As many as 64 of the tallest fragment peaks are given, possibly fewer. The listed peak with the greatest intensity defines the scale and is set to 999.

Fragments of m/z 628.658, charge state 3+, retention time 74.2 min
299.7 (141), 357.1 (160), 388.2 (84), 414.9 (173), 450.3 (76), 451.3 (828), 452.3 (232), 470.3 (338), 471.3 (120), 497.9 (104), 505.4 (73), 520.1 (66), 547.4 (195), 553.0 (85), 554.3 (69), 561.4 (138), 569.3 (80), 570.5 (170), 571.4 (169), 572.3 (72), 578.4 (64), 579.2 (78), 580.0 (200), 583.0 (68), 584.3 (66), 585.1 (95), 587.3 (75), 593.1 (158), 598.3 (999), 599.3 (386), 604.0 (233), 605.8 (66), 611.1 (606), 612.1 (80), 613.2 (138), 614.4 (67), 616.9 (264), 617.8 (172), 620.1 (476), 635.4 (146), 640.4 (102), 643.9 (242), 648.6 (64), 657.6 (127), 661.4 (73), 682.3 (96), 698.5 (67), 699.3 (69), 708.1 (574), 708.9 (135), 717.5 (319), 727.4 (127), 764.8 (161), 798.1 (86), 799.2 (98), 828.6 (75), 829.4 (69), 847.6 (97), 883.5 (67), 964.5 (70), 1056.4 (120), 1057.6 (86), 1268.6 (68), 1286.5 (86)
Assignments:
y1 451.3
y2 598.3
y2++ 299.7
y3 727.4
y4++ 414.9
y7++ 593.1
y8++ 657.6
y9++ 708.1
y10++ 764.8
b3 357.1
b4 470.3
b7 829.4
b9 1056.4
b10++ 579.2
b11 1286.5
b11++ 643.9
b12++ 717.5
b5-NH3 554.3
b6-H2O 682.3
b10-H2O++ 570.5
b11-H2O 1268.6
y1 M+1 452.3
b4 M+1 471.3
y2 M+1 599.3
Proposed peptides:
  [+42.0106]-ADQLTEEQVTEFK[+304.2071] [almost certain]
Modifications: acetylation on the N-terminus and a TMTpro tag on K13; Formula: C76[13C]7H131N17[15N]2O30; Calculated mass: 1882.9485 Da; Bond coverage: 9 of 12; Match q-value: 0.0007; Taxon: Homo sapiens; Observed mass: 1882.952 Da; Residues whose order the peaks leave open: A1-Q3, Q8-V9

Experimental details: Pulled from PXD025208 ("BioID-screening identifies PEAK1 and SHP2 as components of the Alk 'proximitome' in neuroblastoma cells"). The specimen is from Homo sapiens. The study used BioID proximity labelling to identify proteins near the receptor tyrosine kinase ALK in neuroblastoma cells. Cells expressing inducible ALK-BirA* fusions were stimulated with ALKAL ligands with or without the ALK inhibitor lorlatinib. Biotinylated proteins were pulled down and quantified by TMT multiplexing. Sample details: strain: neuroblastoma cell line expressing inducible ALK-BirA*; material: cells; extract: streptavidin pull-down of biotinylated proteins. The enzyme used for digestion was trypsin. Acquired on Orbitrap Fusion Lumos with CID. The fragment scans are low resolution (about ±0.5 m/z).